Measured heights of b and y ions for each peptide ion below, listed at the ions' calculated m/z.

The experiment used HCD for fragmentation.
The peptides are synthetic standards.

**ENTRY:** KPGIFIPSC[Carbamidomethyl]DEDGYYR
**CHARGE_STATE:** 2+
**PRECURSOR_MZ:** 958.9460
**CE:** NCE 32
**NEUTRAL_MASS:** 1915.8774
175.119  90 y1
226.155  100 b2
283.176  30 b3
338.182  20 y2
396.261  90 b4
543.329  110 b5
558.267  420 y4
631.243  20 y10^2+
656.413  240 b6
673.294  50 y5
802.337  130 y6
894.898  30 y15^2+
917.364  20 y7
1077.394  20 y8
1115.555  20 b10
1164.426  40 y9
1261.479  999 y10
1359.625  30 b12
1374.563  140 y11
1521.631  190 y12
1634.716  30 y13
1691.737  80 y14
1788.790  50 y15
//

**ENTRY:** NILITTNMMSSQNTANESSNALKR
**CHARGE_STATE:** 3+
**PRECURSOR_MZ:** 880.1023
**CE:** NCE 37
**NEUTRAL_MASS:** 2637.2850
175.119  274 y1
228.134  999 b2
303.214  97 y2
341.218  596 b3
416.298  81 y3
454.302  32 b4
487.335  64 y4
601.378  64 y5
688.410  97 y6
760.377  16 y14^2+
775.442  242 y7
803.893  32 y15^2+
869.413  32 y16^2+
904.485  145 y8
934.933  32 y17^2+
991.955  16 y18^2+
1018.528  258 y9
1089.565  242 y10
1093.002  16 y20^2+
1190.612  193 y11
1304.655  210 y12
1432.714  81 y13
1519.746  145 y14
1606.778  177 y15
1737.818  64 y16
//

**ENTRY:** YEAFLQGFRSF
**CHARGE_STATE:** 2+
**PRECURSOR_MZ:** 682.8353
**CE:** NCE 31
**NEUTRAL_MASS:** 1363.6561
166.086  40 y1
253.118  60 y2
293.113  999 b2
364.150  729 b3
371.188  20 y6^2+
409.219  120 y3
427.730  40 y7^2+
511.219  100 b4
556.288  90 y4
613.309  769 y5
741.368  799 y6
854.452  699 y7
1001.520  529 y8
1072.557  869 y9
1201.600  120 y10
//

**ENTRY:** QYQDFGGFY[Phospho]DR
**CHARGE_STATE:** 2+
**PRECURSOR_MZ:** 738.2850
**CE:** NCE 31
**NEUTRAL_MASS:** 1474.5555
175.119  220 y1
290.146  50 y2
292.129  150 b2
420.188  60 b3
471.181  20 y7^2+
533.176  120 y3
535.215  10 b4
680.244  130 y4
737.265  310 y5
794.287  999 y6
941.355  529 y7
1056.382  470 y8
1184.441  30 y9
1347.504  40 y10
//

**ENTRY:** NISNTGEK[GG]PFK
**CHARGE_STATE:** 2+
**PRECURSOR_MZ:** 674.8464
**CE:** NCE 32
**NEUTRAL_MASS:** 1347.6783
147.113  70 y1
228.134  290 b2
294.181  40 y2
315.166  60 b3
391.234  280 y3
429.209  50 b4
460.745  20 y7^2+
517.767  20 y8^2+
530.257  70 b5
561.283  50 y9^2+
617.825  30 y10^2+
633.372  150 y4
762.414  40 y5
819.436  240 y6
920.484  210 y7
958.459  20 b8
1034.526  210 y8
1121.559  999 y9
1234.643  10 y10
//

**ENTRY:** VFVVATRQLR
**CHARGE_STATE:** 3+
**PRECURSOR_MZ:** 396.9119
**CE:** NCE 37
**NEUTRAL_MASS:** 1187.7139
175.119  659 y1
247.144  556 b2
286.685  23 y4^2+
288.203  68 y2
337.209  68 y5^2+
346.213  57 b3
372.727  182 y6^2+
416.262  170 y3
422.262  522 y7^2+
471.796  999 y8^2+
545.330  636 y9^2+
673.410  34 y5
744.448  102 y6
843.516  79 y7
//

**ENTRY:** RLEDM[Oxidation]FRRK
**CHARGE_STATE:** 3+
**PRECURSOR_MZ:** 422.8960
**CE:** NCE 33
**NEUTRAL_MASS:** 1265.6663
147.113  50 y1
230.161  20 y3^2+
270.192  110 b2
303.214  40 y2
303.695  80 y4^2+
377.213  110 y5^2+
399.235  240 b3
434.727  10 y6^2+
482.737  10 b7^2+
514.262  999 b4
555.790  30 y8^2+
560.788  20 b8^2+
661.297  10 b5
//

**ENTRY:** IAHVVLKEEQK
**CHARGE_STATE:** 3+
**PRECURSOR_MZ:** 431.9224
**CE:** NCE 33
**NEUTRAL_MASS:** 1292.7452
147.113  999 y1
185.128  276 b2
275.171  327 y2
322.187  913 b3
331.179  190 y5^2+
387.721  155 y6^2+
404.214  276 y3
421.256  482 b4
437.256  155 y7^2+
486.790  276 y8^2+
520.324  637 b5
533.257  947 y4
555.319  861 y9^2+
590.838  758 y10^2+
633.408  103 b6
661.352  586 y5
774.436  586 y6
873.504  792 y7
972.572  551 y8
//

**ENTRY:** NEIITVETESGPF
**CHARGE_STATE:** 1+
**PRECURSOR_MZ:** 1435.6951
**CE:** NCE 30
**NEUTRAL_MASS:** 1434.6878
244.093  500 b2
263.139  290 y2
320.160  90 y3
357.177  999 b3
407.193  70 y4
470.261  250 b4
571.309  210 b5
637.283  70 y6
670.377  70 b6
799.420  100 b7
//